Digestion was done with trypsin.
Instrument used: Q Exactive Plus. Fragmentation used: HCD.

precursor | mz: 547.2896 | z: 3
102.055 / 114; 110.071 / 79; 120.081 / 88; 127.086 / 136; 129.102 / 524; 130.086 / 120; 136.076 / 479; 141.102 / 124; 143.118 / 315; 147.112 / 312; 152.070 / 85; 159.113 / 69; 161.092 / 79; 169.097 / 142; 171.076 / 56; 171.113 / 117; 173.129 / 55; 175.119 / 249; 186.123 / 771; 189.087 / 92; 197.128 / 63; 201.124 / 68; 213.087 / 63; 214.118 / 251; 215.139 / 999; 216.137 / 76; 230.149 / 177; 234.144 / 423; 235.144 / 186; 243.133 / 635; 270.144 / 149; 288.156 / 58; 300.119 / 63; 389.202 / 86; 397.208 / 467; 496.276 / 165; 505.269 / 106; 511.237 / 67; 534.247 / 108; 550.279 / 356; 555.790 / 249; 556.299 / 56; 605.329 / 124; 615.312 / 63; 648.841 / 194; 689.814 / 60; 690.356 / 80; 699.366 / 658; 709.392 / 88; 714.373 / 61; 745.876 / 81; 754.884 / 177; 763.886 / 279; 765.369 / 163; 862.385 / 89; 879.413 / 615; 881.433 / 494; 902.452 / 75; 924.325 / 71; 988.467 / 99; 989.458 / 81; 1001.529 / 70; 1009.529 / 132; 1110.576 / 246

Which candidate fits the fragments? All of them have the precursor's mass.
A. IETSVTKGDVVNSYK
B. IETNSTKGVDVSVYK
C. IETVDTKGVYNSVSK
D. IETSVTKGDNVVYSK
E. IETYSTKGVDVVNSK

Pick D, IETSVTKGDNVVYSK. Matching b and y ions: 13 for A, 6 for B, 6 for C, 15 for D and 6 for E.

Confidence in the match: very high
Fragment ions: 147.112 y1 | 234.144 y2 | 397.208 y3 | 496.276 y4 | 709.392 y6 | 881.433 y8 | 1009.529 y9 | 505.269 y9(2+) | 1110.576 y10 | 555.790 y10(2+) | 605.329 y11(2+) | 648.841 y12(2+) | 699.366 y13(2+) | 763.886 y14(2+) | 243.133 b2 | 129.102 y1-H2O | 130.086 y1-NH3 | 216.137 y2-H2O | 690.356 y13-H2O(2+) | 754.884 y14-H2O(2+) | 215.139 a2 | 161.092 int(TS-CO) | 171.076 int(TS-H2O) | 173.129 int(VT-CO) | 186.123 int(KG) | 189.087 int(TS) | 201.124 int(VT) | 214.118 int(NV) | 230.149 int(TK) | 270.144 int(TSV-H2O) | 288.156 int(TSV) | 389.202 int(TSVT) | 102.055 imm(E) | 136.076 imm(Y)